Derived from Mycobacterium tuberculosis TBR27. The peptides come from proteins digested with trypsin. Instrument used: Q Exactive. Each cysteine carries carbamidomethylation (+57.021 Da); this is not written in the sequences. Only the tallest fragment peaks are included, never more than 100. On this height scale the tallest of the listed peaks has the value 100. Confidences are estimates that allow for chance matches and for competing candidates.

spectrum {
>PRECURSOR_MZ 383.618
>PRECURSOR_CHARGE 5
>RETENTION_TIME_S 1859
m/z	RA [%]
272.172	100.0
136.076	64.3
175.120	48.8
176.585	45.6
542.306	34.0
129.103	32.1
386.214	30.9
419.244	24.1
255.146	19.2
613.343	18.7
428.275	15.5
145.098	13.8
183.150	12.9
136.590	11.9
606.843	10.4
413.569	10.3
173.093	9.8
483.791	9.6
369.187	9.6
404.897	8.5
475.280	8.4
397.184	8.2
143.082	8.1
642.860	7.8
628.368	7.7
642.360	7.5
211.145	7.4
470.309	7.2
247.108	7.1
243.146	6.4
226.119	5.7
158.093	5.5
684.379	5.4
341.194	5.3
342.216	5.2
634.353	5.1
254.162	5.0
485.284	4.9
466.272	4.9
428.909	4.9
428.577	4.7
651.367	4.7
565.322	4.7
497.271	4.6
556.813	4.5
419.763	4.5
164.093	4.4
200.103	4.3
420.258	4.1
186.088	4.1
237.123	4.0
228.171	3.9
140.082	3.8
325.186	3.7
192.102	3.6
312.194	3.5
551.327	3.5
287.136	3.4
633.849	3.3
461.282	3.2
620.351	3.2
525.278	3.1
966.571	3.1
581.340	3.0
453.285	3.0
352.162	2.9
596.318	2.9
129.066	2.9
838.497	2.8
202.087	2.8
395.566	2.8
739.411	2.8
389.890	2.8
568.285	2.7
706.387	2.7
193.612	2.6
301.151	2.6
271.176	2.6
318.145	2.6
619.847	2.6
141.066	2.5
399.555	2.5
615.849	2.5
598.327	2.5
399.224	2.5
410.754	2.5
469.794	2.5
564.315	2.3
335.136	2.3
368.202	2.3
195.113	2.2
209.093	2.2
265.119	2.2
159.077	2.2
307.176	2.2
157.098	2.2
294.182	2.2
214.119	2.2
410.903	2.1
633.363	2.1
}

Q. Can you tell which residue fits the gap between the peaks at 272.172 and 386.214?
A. Taking the difference yields 114.042, in agreement with asparagine (N), residue mass 114.043.

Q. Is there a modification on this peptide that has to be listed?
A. No reportable modification.

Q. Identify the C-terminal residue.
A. It is arginine (R).

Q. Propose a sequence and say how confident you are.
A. KVNKPLTGQYTAAGVNPR
Chance of being right: 99%

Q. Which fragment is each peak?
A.
| m/z | ion |
|---|---|
| 129.066 | internal AG |
| 129.103 | internal GV-CO |
| 136.076 | immonium Y |
| 136.590 | y2²⁺ |
| 141.066 | internal TG-H2O |
| 143.082 | internal AA |
| 145.098 | internal TA-CO |
| 157.098 | internal GV |
| 158.093 | y1-NH3 |
| 159.077 | internal TG |
| 173.093 | internal TA |
| 175.120 | y1 |
| 186.088 | internal GQ |
| 193.612 | y3²⁺ |
| 200.103 | internal AAG |
| 211.145 | b2-NH3 |
| 214.119 | internal VN |
| 228.171 | b2 |
| 237.123 | internal YT-CO |
| 243.146 | y4²⁺ |
| 247.108 | internal YT-H2O |
| 254.162 | y2-H2O |
| 255.146 | y2-NH3 |
| 265.119 | internal YT |
| 272.172 | y2 |
| 287.136 | internal TGQ |
| 294.182 | internal PLT-H2O |
| 301.151 | internal TAAG |
| 307.176 | y6²⁺ |
| 312.194 | internal PLT |
| 325.186 | b3-NH3 |
| 342.216 | b3 |
| 368.202 | y3-H2O |
| 369.187 | y3-NH3 |
| 386.214 | y3 |
| 410.754 | b8-H2O²⁺ |
| 410.903 | b11³⁺ |
| 419.763 | b8²⁺ |
| 420.258 | b8²⁺ M+1 |
| 453.285 | b4-NH3 |
| 470.309 | b4 |
| 475.280 | b9-NH3²⁺ |
| 483.791 | b9²⁺ |
| 485.284 | y4 |
| 497.271 | internal PLTGQ |
| 525.278 | y5-NH3 |
| 542.306 | y5 |
| 556.813 | b10-NH3²⁺ |
| 565.322 | b10²⁺ |
| 596.318 | y6-NH3 |
| 606.843 | b11-H2O²⁺ |
| 613.343 | y6 |
| 615.849 | b11²⁺ |
| 642.360 | b12-H2O²⁺ |
| 642.860 | b12-H2O²⁺ M+1 |
| 651.367 | b12²⁺ |
| 684.379 | y7 |
| 706.387 | b14-H2O²⁺ |
| 966.571 | b9 |

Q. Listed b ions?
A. b2, b3, b4, b8, b9, b10, b11 and b12.

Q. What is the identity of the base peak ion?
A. m/z 272.172: y2, the last 2 residues (PR), charge 1+.

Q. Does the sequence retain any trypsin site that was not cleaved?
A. Yes, 1: after K1.